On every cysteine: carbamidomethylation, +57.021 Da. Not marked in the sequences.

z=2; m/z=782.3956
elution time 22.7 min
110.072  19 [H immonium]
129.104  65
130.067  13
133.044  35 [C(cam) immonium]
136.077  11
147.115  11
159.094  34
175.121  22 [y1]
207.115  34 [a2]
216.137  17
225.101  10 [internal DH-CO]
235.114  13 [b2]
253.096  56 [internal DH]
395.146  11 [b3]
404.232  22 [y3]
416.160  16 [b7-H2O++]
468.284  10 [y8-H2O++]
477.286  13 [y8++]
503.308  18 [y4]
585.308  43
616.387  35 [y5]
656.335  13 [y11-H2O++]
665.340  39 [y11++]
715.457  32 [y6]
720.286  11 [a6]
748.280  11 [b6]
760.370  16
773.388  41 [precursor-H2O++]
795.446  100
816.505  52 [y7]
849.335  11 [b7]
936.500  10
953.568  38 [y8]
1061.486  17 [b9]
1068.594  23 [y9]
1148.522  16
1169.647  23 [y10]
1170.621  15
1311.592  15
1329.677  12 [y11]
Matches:
1. SFCTDHTVLVQTR - almost certain
Mods: only the fixed ones; Molecular formula: C66H106N20O22S; Error: +16.3 ppm; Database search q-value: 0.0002; From protein: Fibronectin (FN1, P02751); Organism: Homo sapiens; Specificity: one end was not made by the enzyme; Residues the ladder does not order: S1-F2, Q11-T12

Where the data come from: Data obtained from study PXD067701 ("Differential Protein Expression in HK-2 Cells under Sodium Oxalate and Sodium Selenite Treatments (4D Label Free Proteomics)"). Species of origin: Homo sapiens. Recorded for this sample: strain: HK-2; material: cells; treatment: sodium oxalate. Cleavage enzyme: trypsin. The mass spectrometer used was Q Exactive, with HCD as the fragmentation method.